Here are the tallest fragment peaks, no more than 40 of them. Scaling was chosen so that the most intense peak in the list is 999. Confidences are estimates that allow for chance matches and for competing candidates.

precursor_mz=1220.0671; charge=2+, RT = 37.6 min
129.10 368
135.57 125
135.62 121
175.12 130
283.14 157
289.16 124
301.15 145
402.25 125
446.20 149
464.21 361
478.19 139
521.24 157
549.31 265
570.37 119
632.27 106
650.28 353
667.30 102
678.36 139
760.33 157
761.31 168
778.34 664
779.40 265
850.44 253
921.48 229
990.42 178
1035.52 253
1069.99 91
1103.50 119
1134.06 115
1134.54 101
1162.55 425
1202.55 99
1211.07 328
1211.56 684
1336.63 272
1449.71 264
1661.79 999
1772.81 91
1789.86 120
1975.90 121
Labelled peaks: 175.12 y1, 283.14 b3-H2O, 289.16 y2, 301.15 b3, 402.25 y3, 446.20 b4-H2O, 464.21 b4, 478.19 int(YGEQ), 521.24 b5, 549.31 y4, 632.27 b6-H2O, 650.28 b6, 678.36 y5, 760.33 b7-H2O, 761.31 b7-NH3, 778.34 b7, 779.40 y6, 850.44 y7, 921.48 y8, 990.42 b9, 1035.52 y9, 1069.99 y18++, 1103.50 b10, 1162.55 y20++, 1211.07 precursor-H2O++, 1211.56 precursor-NH3++, 1336.63 y11, 1449.71 y12, 1661.79 y14, 1772.81 y15-NH3, 1789.86 y15, 1975.90 y17
Assignment: DGKYGEQPDLDWNAATEFINR - 99%
Formula: C107H155N29O37; Calculated mass: 2438.1139 Da; Precursor error: +2.4 ppm; Backbone bonds with an ion: 17 of 20; Species: Akkermansia muciniphila; Measured neutral mass: 2438.120 Da; Order taken from the database: G2-K3, P8-D9, D11-W12

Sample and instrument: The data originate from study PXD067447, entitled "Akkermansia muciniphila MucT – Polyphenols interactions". The sample comes from Akkermansia muciniphila ATCC BAA-835. Peptides were produced with trypsin as the protease. How were the spectra acquired? On Orbitrap Exploris 480, using HCD.